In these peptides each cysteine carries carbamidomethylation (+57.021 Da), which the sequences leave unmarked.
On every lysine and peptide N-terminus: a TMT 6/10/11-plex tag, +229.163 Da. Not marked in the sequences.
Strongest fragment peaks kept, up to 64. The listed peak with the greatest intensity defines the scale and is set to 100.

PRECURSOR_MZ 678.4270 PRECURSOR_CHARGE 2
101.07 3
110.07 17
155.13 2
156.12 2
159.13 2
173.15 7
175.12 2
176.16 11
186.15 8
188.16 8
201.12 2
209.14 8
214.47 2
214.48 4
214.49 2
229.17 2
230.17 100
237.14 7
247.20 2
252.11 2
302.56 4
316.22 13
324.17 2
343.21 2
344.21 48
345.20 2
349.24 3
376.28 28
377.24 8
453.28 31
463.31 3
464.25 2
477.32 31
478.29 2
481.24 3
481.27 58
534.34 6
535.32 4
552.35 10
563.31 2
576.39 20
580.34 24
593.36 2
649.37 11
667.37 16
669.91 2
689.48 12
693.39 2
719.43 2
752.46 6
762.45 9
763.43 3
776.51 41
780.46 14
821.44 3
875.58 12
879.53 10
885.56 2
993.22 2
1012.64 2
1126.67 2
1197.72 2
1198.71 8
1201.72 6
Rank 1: NHVSLVTK 0.99
Formula: C55[13C]8H108N14[15N]2O16 | Error: +4.1 ppm | Explained intensity: 81% | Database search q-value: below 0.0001 | Species: Mus musculus | Observed mass: 1354.839 Da
Peak labels:
  110.07 imm(H)
  201.12 int. SL
  209.14 int. HV-CO
  230.17 whole tag
  237.14 int. HV
  316.22 a1
  324.17 int. HVS
  344.21 b1
  376.28 y1
  453.28 a2
  464.25 b2-NH3
  477.32 y2
  481.27 b2
  552.35 a3
  563.31 b3-NH3
  576.39 y3
  580.34 b3
  649.37 b4-H2O
  667.37 b4
  669.91 p-NH3++
  689.48 y4
  752.46 a5
  762.45 b5-H2O
  763.43 b5-NH3
  776.51 y5
  780.46 b5
  875.58 y6
  879.53 b6
  1012.64 y7

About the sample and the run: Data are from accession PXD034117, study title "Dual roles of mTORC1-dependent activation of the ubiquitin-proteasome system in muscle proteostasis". Sample species: Mus musculus. The digest was prepared with trypsin. MS instrument: Q Exactive HF.